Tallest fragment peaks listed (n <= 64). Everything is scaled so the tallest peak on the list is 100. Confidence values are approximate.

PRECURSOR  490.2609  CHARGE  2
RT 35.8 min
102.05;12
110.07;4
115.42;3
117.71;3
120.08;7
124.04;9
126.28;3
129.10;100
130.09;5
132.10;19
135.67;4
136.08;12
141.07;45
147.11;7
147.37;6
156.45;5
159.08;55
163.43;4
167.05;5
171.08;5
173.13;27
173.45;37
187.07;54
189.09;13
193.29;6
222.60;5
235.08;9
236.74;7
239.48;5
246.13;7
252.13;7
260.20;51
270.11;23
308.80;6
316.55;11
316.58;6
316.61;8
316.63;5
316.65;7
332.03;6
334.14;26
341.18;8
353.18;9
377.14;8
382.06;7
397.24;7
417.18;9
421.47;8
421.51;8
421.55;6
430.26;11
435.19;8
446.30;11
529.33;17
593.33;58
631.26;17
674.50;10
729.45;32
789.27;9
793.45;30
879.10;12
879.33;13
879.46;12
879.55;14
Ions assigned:
| m/z | ion |
|---|---|
| 593.33 | y5 |
| 159.08 | a2 |
| 187.07 | b2 |
| 260.20 | y2 |
| 729.45 | y7-CH4SO |
| 793.45 | y7 |
| 334.14 | int(VM(+15.99)S) |
| 270.11 | b3-H2O |
| 132.10 | y1 |
| 529.33 | y5-CH4SO |
| 102.05 | imm(E) |
| 446.30 | y4 |
| 435.19 | int(TVM(+15.99)S) |
Proposed peptide: GETVM(+15.99)SVKI
Est. probability: 99%
Alternative assignments: -
Modified residues: oxidation on M5
Formula: C41H74N10O15S
Monoisotopic mass: 978.5056 Da
Cleavages seen: 5 of 8
Species: Homo sapiens
Precursor neutral mass: 978.507 Da

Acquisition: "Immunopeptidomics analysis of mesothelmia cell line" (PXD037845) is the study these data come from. The sample comes from Homo sapiens. Sample preparation did not include digestion with a protease. Analysis was carried out on Orbitrap Fusion.